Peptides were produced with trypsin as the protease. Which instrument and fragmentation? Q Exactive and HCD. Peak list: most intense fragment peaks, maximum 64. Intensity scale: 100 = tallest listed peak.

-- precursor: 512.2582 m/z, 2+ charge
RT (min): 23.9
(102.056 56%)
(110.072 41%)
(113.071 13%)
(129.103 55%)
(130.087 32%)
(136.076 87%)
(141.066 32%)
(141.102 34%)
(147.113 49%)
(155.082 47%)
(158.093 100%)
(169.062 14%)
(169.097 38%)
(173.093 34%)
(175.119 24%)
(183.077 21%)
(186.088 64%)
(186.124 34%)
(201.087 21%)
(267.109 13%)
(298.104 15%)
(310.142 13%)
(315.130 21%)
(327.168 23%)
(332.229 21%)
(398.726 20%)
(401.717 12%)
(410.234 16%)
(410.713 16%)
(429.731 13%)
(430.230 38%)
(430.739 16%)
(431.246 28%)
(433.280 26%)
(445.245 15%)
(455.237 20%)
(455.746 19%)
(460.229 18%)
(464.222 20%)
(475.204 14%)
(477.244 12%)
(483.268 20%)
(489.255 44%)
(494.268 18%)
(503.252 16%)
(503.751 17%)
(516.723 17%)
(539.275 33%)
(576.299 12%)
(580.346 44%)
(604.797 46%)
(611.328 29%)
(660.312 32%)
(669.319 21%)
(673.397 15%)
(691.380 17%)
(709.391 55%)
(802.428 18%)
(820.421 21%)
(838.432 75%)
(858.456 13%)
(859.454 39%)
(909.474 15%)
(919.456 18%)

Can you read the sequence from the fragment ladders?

The precursor is at m/z 512.2582, its charge is 2+, and its neutral mass is 1022.502 Da.

y ladder from the C-terminus, baseline water + proton = 19.018:
y1 147.113: +128.095 = K
y2 332.229: +185.116 = K(+57.02)
y3 433.280: +101.051 = T
y4 580.346: +147.066 = F
y5 709.391: +129.045 = E
y6 838.432: +129.041 = E
y7 909.474: +71.042 = A
From the end of the y ladder to the whole peptide (MH+): 114.04 = N

Starting from a proton (1.007), the b series reads from the N-terminus:
b2 186.088: +185.081 = possibly A + N, or G + Q (order not shown)
b3 315.130: +129.042 = E

It matches NAEEFTK(cam)K, which is 1022.503 Da by calculation.

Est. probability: 0.90
Peak labels:
- 158.093: a2
- 838.432: y6
- 186.088: b2
- 102.056: immonium E
- 129.103: y1-18
- 709.391: y5
- 147.113: y1
- 580.346: y4
- 130.087: y1-17
- 433.280: y3
- 315.130: b3
- 820.421: y6-18
- 332.229: y2
- 455.237: y7^2+
- 503.751: prec-17^2+
- 691.380: y5-18
- 503.252: prec-18^2+
- 410.713: y6-18^2+
- 909.474: y7
- 298.104: b3-17
- 169.062: b2-17